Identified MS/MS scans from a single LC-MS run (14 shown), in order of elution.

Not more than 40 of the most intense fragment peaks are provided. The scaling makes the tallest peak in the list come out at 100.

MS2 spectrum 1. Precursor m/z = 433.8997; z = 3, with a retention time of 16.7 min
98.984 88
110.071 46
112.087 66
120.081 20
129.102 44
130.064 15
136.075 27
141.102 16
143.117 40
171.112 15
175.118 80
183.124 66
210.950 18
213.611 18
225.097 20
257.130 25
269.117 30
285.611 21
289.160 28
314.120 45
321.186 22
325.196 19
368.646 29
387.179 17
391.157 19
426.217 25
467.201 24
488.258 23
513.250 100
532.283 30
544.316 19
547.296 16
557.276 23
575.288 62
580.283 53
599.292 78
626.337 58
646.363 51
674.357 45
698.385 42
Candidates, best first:
1. RPAYSVLSHNR: firm
Fragment annotation:
| m/z | ion |
|---|---|
| 110.071 | immonium H |
| 112.087 | immonium R-NH3 |
| 136.075 | immonium Y |
| 175.118 | y1 |
| 213.611 | y3++ |
| 257.130 | y4++ |
| 289.160 | y2 |
| 325.196 | b3 |
| 426.217 | y3 |
| 488.258 | b4 |
| 513.250 | y4 |
| 547.296 | a5 |
| 557.276 | b5-H2O |
| 575.288 | b5 |
| 626.337 | y5 |
| 646.363 | a6 |
| 674.357 | b6 |

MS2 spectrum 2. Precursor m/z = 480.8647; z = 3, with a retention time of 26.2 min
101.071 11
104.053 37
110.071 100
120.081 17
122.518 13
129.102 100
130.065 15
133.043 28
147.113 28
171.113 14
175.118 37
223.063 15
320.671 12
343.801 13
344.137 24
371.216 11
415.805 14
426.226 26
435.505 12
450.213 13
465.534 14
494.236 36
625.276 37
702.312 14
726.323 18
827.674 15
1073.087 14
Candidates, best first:
1. C(cam)C(cam)GHSLTMTSMR: good
Fragment annotation:
| m/z | ion |
|---|---|
| 104.053 | immonium M |
| 110.071 | immonium H |
| 133.043 | a1 |
| 175.118 | y1 |
| 494.236 | y4 |
| 625.276 | y5 |
| 726.323 | y6 |

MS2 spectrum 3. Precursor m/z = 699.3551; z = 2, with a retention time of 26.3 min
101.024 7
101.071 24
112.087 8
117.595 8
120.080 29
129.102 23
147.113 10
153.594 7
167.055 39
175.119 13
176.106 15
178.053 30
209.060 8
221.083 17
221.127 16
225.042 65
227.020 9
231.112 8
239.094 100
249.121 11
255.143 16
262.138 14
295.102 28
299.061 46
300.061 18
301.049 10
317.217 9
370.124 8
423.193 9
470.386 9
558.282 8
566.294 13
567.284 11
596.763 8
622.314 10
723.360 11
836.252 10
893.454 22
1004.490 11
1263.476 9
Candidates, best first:
1. FTQQGLTTMKDK: good
Fragment annotation:
| m/z | ion |
|---|---|
| 101.071 | immonium Q |
| 120.080 | immonium F |
| 129.102 | y1-H2O |
| 147.113 | y1 |
| 221.127 | a2 |
| 231.112 | b2-H2O |
| 249.121 | b2 |
| 262.138 | y2 |
| 566.294 | y10-H2O++ |
| 622.314 | y5 |
| 723.360 | y6 |
| 893.454 | y8 |
| 1004.490 | y9-NH3 |

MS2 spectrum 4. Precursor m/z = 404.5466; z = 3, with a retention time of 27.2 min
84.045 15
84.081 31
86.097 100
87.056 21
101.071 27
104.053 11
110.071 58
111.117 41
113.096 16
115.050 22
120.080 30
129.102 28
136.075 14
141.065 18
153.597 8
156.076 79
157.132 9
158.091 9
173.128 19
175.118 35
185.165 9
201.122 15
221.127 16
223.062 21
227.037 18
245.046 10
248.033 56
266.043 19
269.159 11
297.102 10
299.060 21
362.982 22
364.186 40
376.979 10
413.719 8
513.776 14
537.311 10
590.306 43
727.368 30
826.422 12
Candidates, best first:
1. GGASLVHGVQMR: firm
Fragment annotation:
| m/z | ion |
|---|---|
| 84.045 | immonium Q-NH3 |
| 86.097 | immonium L/I |
| 87.056 | a2 |
| 101.071 | immonium Q |
| 104.053 | immonium M |
| 110.071 | immonium H |
| 115.050 | b2 |
| 158.091 | a3 |
| 173.128 | SL-CO internal |
| 175.118 | y1 |
| 201.122 | SL internal |
| 364.186 | y6++ |
| 413.719 | y7++ |
| 513.776 | y9++ |
| 590.306 | y5 |
| 727.368 | y6 |

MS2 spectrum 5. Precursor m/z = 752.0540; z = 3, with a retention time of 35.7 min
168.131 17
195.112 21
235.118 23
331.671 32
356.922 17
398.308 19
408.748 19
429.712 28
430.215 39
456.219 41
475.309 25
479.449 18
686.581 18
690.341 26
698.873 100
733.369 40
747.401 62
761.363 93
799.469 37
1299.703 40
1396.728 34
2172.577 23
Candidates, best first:
1. SPRDPHAPPPTQSSPALLTER: good
Fragment annotation:
| m/z | ion |
|---|---|
| 195.112 | PP internal |
| 235.118 | PH internal |
| 429.712 | b8++ |
| 456.219 | b4 |
| 690.341 | b6 |
| 698.873 | y13++ |
| 733.369 | a7 |
| 747.401 | y14++ |
| 761.363 | b7 |
| 799.469 | y7 |
| 1299.703 | y12 |
| 1396.728 | y13 |

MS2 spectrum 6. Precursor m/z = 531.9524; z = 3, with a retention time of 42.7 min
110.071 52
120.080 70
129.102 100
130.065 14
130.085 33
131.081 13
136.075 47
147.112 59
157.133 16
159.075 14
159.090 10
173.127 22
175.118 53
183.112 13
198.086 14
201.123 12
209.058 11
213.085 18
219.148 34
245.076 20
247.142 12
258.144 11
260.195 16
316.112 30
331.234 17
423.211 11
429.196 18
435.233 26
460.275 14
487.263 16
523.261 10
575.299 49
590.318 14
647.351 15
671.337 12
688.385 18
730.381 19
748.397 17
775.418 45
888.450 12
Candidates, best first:
1. KFVASGGTASLDEAIK: firm
Fragment annotation:
| m/z | ion |
|---|---|
| 120.080 | immonium F |
| 129.102 | y1-H2O |
| 130.085 | y1-NH3 |
| 147.112 | y1 |
| 258.144 | VAS internal |
| 260.195 | y2 |
| 316.112 | DEA internal |
| 331.234 | y3 |
| 429.196 | LDEA internal |
| 460.275 | y4 |
| 575.299 | y5 |
| 647.351 | b7 |
| 688.385 | y6 |
| 730.381 | b8-H2O |
| 748.397 | b8 |
| 775.418 | y7 |
| 888.450 | b10-H2O |

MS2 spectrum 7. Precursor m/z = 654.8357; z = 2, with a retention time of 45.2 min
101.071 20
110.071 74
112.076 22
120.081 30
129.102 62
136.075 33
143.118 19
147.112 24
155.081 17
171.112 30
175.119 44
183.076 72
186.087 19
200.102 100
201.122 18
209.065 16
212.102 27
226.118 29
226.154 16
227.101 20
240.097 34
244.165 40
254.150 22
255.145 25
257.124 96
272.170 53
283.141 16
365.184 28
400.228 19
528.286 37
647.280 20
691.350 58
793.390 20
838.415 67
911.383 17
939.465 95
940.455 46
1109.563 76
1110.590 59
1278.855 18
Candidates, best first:
1. AQGLTFYQQPR: firm
Fragment annotation:
| m/z | ion |
|---|---|
| 101.071 | immonium Q |
| 120.081 | immonium F |
| 136.075 | immonium Y |
| 143.118 | GL-CO internal |
| 171.112 | GL internal |
| 175.119 | y1 |
| 183.076 | b2-NH3 |
| 186.087 | QG internal |
| 200.102 | b2 |
| 226.118 | QP internal |
| 240.097 | b3-NH3 |
| 255.145 | y2-NH3 |
| 257.124 | b3 |
| 272.170 | y2 |
| 400.228 | y3 |
| 528.286 | y4 |
| 691.350 | y5 |
| 838.415 | y6 |
| 939.465 | y7 |
| 1109.563 | y9 |

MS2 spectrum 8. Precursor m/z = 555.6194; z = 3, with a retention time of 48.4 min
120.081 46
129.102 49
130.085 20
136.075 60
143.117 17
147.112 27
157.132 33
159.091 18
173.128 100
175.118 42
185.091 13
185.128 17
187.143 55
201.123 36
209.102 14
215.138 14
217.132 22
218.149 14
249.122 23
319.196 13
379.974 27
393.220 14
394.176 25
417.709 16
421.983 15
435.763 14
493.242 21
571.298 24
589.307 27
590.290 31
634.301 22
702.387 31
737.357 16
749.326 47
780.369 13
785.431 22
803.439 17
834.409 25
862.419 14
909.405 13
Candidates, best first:
1. SRPFTLTIDGEETAK: firm
Fragment annotation:
| m/z | ion |
|---|---|
| 120.081 | immonium F |
| 129.102 | y1-H2O |
| 130.085 | y1-NH3 |
| 147.112 | y1 |
| 201.123 | y2-NH3 |
| 218.149 | y2 |
| 319.196 | y3 |
| 393.220 | b7-H2O++ |
| 571.298 | b5-H2O |
| 589.307 | b5 |
| 634.301 | y6 |
| 702.387 | b6 |
| 749.326 | y7 |
| 785.431 | b7-H2O |
| 803.439 | b7 |
| 862.419 | y8 |

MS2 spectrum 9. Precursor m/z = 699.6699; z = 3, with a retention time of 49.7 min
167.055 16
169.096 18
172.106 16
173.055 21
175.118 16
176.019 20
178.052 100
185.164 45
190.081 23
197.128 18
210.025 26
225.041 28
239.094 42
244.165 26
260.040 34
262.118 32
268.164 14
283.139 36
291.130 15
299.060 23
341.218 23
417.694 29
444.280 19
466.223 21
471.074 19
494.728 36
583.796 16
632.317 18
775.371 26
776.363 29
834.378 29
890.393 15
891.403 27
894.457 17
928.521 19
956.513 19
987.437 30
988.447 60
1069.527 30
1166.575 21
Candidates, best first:
1. DGHAERPAPPPASFDTLYR: good
Fragment annotation:
| m/z | ion |
|---|---|
| 173.055 | b2 |
| 175.118 | y1 |
| 417.694 | b8++ |
| 466.223 | b9++ |
| 583.796 | y10++ |
| 632.317 | y11++ |
| 834.378 | b8 |
| 894.457 | y16++ |
| 1069.527 | y9 |
| 1166.575 | y10 |

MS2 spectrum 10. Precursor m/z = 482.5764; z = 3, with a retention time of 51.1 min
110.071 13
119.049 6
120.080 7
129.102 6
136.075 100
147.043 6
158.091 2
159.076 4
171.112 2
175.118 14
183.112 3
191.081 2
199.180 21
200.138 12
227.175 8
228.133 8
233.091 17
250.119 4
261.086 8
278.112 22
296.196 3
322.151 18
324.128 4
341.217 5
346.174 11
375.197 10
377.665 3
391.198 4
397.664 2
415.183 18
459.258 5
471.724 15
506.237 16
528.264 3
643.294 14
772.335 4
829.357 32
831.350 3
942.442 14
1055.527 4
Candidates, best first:
1. YNLLIGEHMAER: firm
Fragment annotation:
| m/z | ion |
|---|---|
| 110.071 | immonium H |
| 136.075 | immonium Y |
| 158.091 | y1-NH3 |
| 171.112 | IG internal |
| 175.118 | y1 |
| 199.180 | LL-CO internal |
| 200.138 | NL-CO internal |
| 227.175 | LL internal |
| 228.133 | NL internal |
| 250.119 | a2 |
| 261.086 | b2-NH3 |
| 278.112 | b2 |
| 322.151 | y5++ |
| 324.128 | GEH internal |
| 341.217 | NLL internal |
| 375.197 | y3 |
| 377.665 | y6-H2O++ |
| 391.198 | b3 |
| 415.183 | y7++ |
| 471.724 | y8++ |
| 506.237 | y4 |
| 528.264 | y9++ |
| 643.294 | y5 |
| 772.335 | y6 |
| 829.357 | y7 |
| 942.442 | y8 |
| 1055.527 | y9 |

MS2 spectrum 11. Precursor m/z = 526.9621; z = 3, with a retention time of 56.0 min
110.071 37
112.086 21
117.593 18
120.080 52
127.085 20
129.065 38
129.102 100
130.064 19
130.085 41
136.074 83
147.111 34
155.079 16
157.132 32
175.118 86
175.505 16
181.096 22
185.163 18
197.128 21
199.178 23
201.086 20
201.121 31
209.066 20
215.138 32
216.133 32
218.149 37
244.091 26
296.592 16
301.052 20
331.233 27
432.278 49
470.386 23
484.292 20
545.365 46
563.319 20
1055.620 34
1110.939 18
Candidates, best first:
1. SKYLAEQDVLTLAK: firm
Fragment annotation:
| m/z | ion |
|---|---|
| 129.102 | y1-H2O |
| 130.085 | y1-NH3 |
| 136.074 | immonium Y |
| 147.111 | y1 |
| 181.096 | b3-H2O++ |
| 201.121 | y2-NH3 |
| 216.133 | b2 |
| 218.149 | y2 |
| 331.233 | y3 |
| 432.278 | y4 |
| 545.365 | y5 |
| 563.319 | b5 |

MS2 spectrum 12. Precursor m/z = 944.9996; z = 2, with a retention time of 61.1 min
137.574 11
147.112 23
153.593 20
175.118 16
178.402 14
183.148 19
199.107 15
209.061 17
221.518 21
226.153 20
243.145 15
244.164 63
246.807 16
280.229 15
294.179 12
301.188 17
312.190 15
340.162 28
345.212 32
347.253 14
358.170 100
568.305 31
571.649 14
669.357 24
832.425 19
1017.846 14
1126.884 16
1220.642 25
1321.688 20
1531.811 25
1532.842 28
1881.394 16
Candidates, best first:
1. GGKDPLTYIGNSEIVTPK: good
Fragment annotation:
| m/z | ion |
|---|---|
| 147.112 | y1 |
| 199.107 | TP internal |
| 226.153 | y2-H2O |
| 243.145 | b3 |
| 244.164 | y2 |
| 294.179 | PLT-H2O internal |
| 312.190 | PLT internal |
| 340.162 | b4-H2O |
| 345.212 | y3 |
| 358.170 | b4 |
| 568.305 | b6 |
| 669.357 | b7 |
| 832.425 | b8 |
| 1220.642 | y11 |
| 1321.688 | y12 |
| 1531.811 | y14 |

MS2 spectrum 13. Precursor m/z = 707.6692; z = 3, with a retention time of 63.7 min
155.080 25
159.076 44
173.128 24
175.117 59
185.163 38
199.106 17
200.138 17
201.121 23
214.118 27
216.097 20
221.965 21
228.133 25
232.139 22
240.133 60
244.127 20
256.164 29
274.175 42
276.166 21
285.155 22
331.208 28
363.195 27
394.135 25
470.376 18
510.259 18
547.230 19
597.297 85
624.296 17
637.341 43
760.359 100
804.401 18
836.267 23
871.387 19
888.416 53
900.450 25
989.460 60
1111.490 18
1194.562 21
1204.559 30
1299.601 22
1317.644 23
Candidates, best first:
1. GTVSTDSGVLSQTQYSFSTR: firm
Fragment annotation:
| m/z | ion |
|---|---|
| 159.076 | b2 |
| 173.128 | TV-CO internal |
| 175.117 | y1 |
| 201.121 | TV internal |
| 216.097 | SQ internal |
| 240.133 | b3-H2O |
| 244.127 | SGV internal |
| 276.166 | y2 |
| 363.195 | y3 |
| 510.259 | y4 |
| 597.297 | y5 |
| 760.359 | y6 |
| 871.387 | y7-NH3 |
| 888.416 | y7 |
| 989.460 | y8 |
| 1204.559 | y10 |
| 1299.601 | y11-H2O |
| 1317.644 | y11 |

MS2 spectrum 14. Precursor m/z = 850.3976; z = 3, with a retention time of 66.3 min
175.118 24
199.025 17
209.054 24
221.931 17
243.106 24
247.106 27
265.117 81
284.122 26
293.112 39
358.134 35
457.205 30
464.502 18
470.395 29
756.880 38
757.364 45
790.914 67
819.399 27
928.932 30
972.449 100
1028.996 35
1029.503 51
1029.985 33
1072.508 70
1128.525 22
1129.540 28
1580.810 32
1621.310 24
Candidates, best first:
1. EYLSLSNTEPMRPPDRPYSPAE: good
Fragment annotation:
| m/z | ion |
|---|---|
| 265.117 | a2 |
| 293.112 | b2 |
| 756.880 | y13++ |
| 819.399 | y7 |
| 928.932 | y16++ |
| 972.449 | y17++ |
| 1028.996 | y18++ |
| 1029.503 | y18++ isotope |
| 1072.508 | y19++ |
| 1128.525 | y10 |

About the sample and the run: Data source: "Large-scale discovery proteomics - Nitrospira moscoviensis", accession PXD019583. Species: Nitrospira moscoviensis. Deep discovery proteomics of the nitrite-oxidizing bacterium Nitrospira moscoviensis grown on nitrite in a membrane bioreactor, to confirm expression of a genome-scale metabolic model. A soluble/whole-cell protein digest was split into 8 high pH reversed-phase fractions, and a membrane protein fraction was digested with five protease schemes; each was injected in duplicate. Conditions of this sample: run type: fraction series; strain: M-1; genome: NZ_CP011801.1; material: cells; medium: NOB mineral salts medium with nitrite; setting: membrane bioreactor, steady state; extract: soluble protein fraction, high pH reversed-phase fractionated; fraction: high pH fraction 4. For digestion, trypsin was used. Recorded on Q Exactive.